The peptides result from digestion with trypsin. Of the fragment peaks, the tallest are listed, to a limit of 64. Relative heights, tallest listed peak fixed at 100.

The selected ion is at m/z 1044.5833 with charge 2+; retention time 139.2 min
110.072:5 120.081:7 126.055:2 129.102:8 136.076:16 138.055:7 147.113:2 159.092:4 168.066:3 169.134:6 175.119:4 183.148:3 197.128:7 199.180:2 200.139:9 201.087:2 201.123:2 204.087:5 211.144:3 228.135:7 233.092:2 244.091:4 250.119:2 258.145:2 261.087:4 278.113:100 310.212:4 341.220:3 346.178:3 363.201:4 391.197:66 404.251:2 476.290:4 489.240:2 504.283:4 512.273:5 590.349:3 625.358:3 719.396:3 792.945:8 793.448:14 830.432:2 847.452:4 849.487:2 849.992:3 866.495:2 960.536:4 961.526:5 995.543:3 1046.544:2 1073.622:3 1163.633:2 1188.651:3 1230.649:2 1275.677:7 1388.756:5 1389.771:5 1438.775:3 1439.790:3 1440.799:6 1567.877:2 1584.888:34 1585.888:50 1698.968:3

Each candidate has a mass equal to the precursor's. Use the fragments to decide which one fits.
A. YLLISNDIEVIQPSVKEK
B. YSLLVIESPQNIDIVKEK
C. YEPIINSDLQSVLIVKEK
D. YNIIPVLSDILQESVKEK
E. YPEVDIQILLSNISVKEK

D = YNIIPVLSDILQESVKEK. The counts of b and y ions that match are 3 for A, 2 for B, 6 for C, 16 for D and 6 for E.

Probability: 0.99
Assigned peaks:
- y1-H2O, 129.102
- Y immonium, 136.076
- y1, 147.113
- internal PV-CO, 169.134
- internal IP-CO, 183.148
- internal PV, 197.128
- internal NI-CO, 200.139
- internal LS, 201.123
- internal IP, 211.144
- internal NI, 228.135
- a2, 250.119
- y2-H2O, 258.145
- b2-NH3, 261.087
- b2, 278.113
- internal IPV, 310.212
- internal NII, 341.220
- a3, 363.201
- b3, 391.197
- y3, 404.251
- a4, 476.290
- b4, 504.283
- internal PVLSD, 512.273
- y5, 590.349
- internal PVLSDI, 625.358
- y6, 719.396
- y14++, 792.945
- y14++ iso1, 793.448
- y7-NH3, 830.432
- y7, 847.452
- y15++, 849.487
- y15++ iso1, 849.992
- y8, 960.536
- y9, 1073.622
- y10, 1188.651
- y11, 1275.677
- y12, 1388.756
- y12 iso1, 1389.771
- y14, 1584.888
- y14 iso1, 1585.888